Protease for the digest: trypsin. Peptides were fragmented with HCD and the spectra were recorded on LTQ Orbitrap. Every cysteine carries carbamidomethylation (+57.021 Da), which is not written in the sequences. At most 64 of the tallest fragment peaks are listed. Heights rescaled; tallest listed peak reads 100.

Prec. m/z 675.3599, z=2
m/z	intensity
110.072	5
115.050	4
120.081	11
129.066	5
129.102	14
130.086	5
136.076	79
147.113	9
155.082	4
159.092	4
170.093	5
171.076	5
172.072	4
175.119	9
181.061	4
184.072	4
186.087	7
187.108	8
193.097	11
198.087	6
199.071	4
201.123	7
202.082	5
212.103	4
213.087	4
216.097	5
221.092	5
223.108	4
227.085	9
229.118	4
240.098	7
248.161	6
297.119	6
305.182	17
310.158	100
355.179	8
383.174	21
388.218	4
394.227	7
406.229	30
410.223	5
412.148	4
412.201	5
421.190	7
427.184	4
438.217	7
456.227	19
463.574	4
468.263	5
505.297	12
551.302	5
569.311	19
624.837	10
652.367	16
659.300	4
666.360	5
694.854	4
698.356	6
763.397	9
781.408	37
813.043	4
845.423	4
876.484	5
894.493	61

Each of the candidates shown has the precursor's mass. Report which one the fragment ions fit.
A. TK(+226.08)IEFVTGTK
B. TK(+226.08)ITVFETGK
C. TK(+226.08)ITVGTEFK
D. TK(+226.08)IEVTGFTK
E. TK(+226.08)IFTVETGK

Option: A; peptide: TK(+226.08)IEFVTGTK. The number of matched b and y ions is 13 for A, 7 for B, 6 for C, 9 for D and 7 for E.

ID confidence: 0.90
Labelled peaks: 147.11 = y1 | 248.16 = y2 | 305.18 = y3 | 406.23 = y4 | 505.30 = y5 | 652.37 = y6 | 781.41 = y7 | 894.49 = y8 | 624.84 = y9^2+ | 456.23 = b2 | 569.31 = b3 | 698.36 = b4 | 845.42 = b5 | 129.10 = y1-H2O | 130.09 = y1-NH3 | 388.22 = y4-H2O | 763.40 = y7-H2O | 876.48 = y8-H2O | 438.22 = b2-H2O | 551.30 = b3-H2O | 666.36 = precursor-H2O^2+ | 201.12 = int(VT) | 468.26 = int(K(+226.08)I) | 120.08 = F immonium